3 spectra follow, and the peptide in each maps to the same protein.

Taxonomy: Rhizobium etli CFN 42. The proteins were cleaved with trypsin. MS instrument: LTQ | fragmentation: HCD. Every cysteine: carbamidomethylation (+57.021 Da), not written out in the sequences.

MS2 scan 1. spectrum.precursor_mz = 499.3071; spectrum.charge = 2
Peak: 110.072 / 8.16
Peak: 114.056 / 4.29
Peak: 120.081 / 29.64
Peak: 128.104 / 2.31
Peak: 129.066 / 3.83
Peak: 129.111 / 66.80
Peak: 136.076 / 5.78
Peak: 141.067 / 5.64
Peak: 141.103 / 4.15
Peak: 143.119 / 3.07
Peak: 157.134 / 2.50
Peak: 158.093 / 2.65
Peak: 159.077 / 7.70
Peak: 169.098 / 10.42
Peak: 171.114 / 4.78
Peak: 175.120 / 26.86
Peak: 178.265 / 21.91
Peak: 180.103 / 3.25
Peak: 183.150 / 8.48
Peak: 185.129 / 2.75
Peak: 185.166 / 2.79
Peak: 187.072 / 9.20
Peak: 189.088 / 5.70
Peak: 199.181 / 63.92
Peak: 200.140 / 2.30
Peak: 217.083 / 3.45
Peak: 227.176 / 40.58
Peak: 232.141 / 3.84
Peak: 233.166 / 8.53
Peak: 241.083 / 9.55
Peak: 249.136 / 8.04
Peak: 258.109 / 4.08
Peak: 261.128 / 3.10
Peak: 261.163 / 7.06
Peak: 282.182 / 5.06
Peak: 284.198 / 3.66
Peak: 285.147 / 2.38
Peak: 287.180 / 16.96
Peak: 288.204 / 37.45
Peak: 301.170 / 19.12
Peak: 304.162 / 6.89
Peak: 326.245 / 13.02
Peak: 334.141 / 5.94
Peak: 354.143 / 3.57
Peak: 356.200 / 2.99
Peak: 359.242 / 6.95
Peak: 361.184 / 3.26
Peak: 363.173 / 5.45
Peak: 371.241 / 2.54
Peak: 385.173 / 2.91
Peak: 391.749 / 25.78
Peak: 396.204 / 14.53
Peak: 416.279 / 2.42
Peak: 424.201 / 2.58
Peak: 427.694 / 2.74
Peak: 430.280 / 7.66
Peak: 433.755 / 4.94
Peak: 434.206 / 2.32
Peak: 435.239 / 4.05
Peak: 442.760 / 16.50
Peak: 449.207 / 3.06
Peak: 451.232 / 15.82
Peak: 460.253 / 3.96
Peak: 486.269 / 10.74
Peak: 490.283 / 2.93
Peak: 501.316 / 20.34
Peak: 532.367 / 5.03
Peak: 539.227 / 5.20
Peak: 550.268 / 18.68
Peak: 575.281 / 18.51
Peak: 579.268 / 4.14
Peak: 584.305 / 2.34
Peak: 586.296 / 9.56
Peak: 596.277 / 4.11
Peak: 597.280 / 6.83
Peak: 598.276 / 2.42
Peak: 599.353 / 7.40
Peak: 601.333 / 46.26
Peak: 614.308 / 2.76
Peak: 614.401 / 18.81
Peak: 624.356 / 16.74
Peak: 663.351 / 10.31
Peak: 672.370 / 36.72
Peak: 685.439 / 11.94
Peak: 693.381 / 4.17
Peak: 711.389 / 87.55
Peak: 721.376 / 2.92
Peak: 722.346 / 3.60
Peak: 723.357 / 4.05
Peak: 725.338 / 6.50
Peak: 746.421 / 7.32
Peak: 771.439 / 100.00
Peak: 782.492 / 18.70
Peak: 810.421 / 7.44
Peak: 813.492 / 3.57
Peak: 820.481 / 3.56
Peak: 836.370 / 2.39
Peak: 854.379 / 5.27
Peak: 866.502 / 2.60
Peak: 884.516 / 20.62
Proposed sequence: LIVAPTDLR, secure, 99%
Assignments:
y_7 771.44
a_2 199.18
y_5 601.33
b_2 227.18
y_2 288.20
y_6 672.37
y_1 175.12
y_8 884.52
y_5(2+) 301.17
y_8(2+) 442.76
b_3 326.25
y_4-H2O 486.27
y_8-H2O(2+) 433.76
int(IVA) 284.20
y_1-NH3 158.09
y_5-NH3 584.31
Probable co-eluting peptide: DTPAIAAALR (2+, m/z 499.79): b_2 217.08, y_3 359.24, b_4 385.17, y_4 430.28, y_5 501.32, y_6 614.40, y_7 685.44, y_8 782.49

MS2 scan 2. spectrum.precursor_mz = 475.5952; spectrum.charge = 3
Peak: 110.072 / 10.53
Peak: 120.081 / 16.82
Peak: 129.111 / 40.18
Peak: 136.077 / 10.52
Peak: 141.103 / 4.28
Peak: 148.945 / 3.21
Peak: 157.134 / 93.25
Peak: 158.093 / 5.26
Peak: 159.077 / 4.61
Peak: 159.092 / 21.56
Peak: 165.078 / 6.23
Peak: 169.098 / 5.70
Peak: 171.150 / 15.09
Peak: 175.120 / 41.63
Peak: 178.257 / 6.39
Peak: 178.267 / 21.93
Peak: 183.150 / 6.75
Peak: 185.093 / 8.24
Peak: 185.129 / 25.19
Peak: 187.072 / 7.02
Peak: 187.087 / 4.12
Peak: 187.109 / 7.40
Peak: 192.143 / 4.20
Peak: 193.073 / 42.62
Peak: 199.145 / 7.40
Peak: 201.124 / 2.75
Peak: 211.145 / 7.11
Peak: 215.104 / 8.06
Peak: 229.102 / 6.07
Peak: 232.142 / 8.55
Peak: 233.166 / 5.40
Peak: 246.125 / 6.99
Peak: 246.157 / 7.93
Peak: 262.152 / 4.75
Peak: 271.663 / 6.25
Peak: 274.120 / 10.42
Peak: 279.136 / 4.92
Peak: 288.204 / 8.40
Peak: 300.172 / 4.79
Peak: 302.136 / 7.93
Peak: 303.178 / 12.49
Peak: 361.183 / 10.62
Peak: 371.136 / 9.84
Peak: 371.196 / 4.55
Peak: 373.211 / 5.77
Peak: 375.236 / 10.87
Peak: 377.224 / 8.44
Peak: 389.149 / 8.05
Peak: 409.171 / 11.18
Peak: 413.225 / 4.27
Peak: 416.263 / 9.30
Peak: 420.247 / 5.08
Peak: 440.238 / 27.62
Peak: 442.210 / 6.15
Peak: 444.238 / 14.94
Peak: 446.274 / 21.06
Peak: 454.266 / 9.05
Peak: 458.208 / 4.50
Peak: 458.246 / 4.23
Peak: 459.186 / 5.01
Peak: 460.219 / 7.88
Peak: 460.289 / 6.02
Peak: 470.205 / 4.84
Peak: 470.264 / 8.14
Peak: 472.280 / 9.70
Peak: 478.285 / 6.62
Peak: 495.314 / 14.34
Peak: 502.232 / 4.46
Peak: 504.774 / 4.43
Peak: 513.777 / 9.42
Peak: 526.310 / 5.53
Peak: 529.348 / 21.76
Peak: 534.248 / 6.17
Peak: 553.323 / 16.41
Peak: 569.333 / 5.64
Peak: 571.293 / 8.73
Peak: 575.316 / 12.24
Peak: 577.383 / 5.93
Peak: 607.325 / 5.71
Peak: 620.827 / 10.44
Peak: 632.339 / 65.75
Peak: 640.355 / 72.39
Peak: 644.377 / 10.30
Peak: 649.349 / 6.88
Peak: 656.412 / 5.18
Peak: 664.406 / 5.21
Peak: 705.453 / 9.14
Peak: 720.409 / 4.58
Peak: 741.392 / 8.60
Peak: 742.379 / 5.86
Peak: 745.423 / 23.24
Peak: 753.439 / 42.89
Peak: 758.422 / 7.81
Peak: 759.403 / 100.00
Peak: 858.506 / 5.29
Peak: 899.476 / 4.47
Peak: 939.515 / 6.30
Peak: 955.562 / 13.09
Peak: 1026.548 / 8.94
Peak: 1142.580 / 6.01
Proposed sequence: AIVDSWLSIHAGR, secure, 99%
Assignments:
a_2 157.13
y_6 640.36
y_7 753.44
y_1 175.12
y_4 440.24
b_2 185.13
W immonium 159.09
y_5 553.32
y_3 303.18
H immonium 110.07
y_11(2+) 620.83
int(DSW-H2O) 371.14
y_9(2+) 513.78
y_9 1026.55
y_10(2+) 571.29
y_2 232.14
y_7(2+) 377.22
y_8(2+) 470.26
int(DSW) 389.15
int(VDS) 302.14
y_8 939.52
y_1-NH3 158.09
int(DSWL) 502.23
y_9-H2O(2+) 504.77

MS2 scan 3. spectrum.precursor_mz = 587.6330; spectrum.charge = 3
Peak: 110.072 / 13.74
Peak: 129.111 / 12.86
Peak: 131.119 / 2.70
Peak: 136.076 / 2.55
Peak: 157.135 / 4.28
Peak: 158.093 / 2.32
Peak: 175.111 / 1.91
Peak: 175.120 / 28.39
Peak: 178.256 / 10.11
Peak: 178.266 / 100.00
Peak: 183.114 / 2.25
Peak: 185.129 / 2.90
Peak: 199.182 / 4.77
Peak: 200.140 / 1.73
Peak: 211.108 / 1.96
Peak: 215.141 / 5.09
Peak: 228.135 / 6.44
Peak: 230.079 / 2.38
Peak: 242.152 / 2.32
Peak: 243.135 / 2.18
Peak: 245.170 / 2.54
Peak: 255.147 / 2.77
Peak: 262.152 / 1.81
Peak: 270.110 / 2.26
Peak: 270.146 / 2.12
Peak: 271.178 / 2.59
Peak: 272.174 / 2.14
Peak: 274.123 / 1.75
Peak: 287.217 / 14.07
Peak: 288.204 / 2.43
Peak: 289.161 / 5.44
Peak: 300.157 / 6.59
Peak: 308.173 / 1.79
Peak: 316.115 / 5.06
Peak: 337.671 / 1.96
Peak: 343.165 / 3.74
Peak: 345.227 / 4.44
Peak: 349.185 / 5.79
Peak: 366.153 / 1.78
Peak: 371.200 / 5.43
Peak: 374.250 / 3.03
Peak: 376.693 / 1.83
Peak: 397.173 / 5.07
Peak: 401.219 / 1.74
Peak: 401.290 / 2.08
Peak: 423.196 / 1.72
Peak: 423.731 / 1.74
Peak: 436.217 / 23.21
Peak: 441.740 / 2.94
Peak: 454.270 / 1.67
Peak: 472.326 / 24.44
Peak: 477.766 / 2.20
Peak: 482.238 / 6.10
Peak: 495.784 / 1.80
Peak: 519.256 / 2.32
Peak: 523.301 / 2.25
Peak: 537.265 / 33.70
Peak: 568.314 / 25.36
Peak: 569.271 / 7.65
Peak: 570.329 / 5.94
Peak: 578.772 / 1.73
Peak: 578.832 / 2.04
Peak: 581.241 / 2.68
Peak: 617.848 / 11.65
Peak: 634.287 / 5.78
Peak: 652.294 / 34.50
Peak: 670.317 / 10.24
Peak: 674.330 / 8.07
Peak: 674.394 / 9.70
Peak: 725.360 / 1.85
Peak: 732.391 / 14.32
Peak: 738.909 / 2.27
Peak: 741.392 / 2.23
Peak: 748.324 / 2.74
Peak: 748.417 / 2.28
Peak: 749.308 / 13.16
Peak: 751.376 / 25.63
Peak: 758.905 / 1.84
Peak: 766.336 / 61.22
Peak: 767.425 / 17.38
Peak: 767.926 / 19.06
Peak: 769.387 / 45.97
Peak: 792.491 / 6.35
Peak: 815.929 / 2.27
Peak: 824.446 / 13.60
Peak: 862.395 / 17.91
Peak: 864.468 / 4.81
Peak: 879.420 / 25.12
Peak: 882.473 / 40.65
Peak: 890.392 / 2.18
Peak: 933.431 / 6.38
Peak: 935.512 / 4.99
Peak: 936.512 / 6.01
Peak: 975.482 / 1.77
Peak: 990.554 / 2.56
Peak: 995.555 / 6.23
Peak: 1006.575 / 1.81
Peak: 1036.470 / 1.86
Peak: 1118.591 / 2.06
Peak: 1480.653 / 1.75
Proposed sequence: TTAAHSTVILNDTSSSR, secure, 99%
Assignments:
y_7 766.34
b_8 769.39
b_9 882.47
y_6 652.29
y_5 537.27
y_1 175.12
b_8-H2O 751.38
y_8 879.42
y_4 436.22
y_8-NH3 862.40
H immonium 110.07
y_7-NH3 749.31
b_7 670.32
b_6 569.27
int(LN) 228.14
b_10 995.56
b_5 482.24
y_3 349.19
y_6-H2O 634.29
b_9-H2O 864.47
int(LND) 343.17
b_9(2+) 441.74
y_7-H2O 748.32
int(ND) 230.08
y_1-NH3 158.09
y_5-H2O 519.26
a_8 741.39
a_2 175.11
y_2 262.15
y_9-NH3 975.48
int(LN-CO) 200.14

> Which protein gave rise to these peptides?
Hypothetical conserved protein (RHE_CH04108, Q2K2T5).

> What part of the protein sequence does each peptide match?
LIVAPTDLR (32-40), AIVDSWLSIHAGR (106-118), TTAAHSTVILNDTSSSR (372-388).

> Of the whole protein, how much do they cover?
39 of 547 residues, which is 7%.